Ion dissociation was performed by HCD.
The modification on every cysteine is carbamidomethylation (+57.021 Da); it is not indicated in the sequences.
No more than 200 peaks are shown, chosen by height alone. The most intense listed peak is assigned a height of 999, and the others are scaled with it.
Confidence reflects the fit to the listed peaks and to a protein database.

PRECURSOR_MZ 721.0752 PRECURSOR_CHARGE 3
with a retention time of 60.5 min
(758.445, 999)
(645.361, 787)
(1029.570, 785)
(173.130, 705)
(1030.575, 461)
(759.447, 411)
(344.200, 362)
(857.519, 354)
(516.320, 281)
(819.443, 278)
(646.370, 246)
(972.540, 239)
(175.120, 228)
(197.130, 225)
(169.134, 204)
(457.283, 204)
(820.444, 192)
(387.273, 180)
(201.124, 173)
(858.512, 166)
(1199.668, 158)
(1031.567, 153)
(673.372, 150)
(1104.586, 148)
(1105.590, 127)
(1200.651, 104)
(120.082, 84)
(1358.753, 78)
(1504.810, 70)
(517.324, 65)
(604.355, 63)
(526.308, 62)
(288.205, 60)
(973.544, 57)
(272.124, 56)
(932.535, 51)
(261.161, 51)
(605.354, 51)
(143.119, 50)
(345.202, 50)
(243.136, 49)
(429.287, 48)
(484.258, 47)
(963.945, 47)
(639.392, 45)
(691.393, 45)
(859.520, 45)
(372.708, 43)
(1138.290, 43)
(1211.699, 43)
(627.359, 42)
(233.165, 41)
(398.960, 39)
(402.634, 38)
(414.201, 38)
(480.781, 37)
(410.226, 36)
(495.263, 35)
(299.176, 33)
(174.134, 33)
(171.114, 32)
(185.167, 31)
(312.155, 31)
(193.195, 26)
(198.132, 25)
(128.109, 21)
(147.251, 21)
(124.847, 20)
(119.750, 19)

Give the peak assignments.
175.120 = y1 | 288.205 = y2 | 387.273 = y3 | 516.320 = y4 | 645.361 = y5 | 758.445 = y6 | 857.519 = y7 | 972.540 = y8 | 1029.570 = y9 | 1199.668 = y11 | 1504.810 = y14 | 201.124 = b2 | 526.308 = b5-H2O | 639.392 = b6-H2O | 173.130 = a2 | 143.119 = int GI-CO | 169.134 = int PV-CO | 171.114 = int GI | 197.130 = int PV | 233.165 = int FI-CO | 243.136 = int LE | 261.161 = int FI | 272.124 = int GDV | 299.176 = int AGIG | 344.200 = int PVF | 457.283 = int IPVF | 495.263 = int FIFS | 604.355 = int PVFIF | 120.082 = F immonium | 174.134 = a2 iso1 | 198.132 = int PV iso1 | 345.202 = int PVF iso1 | 517.324 = y4 iso1 | 605.354 = int PVFIF iso1 | 646.370 = y5 iso1 | 759.447 = y6 iso1 | 973.544 = y8 iso1 | 1030.575 = y9 iso1

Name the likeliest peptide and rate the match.
  SIPVFIFSAGIGDVLEEVIR - 99%

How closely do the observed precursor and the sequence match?
The calculated m/z equals 721.0683; accordingly, the error equals +9.6 ppm.

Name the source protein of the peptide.
Cytosolic 5'-nucleotidase 3A (NT5C3A, Q9H0P0), residues 196 to 215.